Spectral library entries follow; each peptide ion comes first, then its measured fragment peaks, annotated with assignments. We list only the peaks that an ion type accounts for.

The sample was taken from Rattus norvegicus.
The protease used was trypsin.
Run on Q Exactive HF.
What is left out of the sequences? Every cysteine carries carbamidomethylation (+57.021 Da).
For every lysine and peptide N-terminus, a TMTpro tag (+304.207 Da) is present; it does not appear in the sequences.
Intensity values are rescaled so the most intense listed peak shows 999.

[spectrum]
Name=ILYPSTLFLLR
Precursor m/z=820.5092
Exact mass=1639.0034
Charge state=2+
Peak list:
120.081 57 immonium F
136.076 12 immonium Y
158.092 14 y1-17
175.119 120 y1
271.176 23 y2-17
288.203 14 y2
305.214 83 whole tag
390.304 98 a1
399.223 16 internal PSTL
401.287 13 y3
418.298 201 b1
531.383 145 b2
546.292 24 internal PSTLF
548.357 17 y4
659.376 27 internal PSTLFL
661.440 19 y5
666.451 33 a3
694.446 183 b3
849.518 19 y7
860.520 16 b5-18
878.531 12 b5
929.545 30 y8-17
946.572 268 y8
961.568 36 b6-18
979.579 47 b6
1222.720 317 y10
1239.732 28 b8
1352.814 15 b9
1640.010 999 p
Certainty: 99%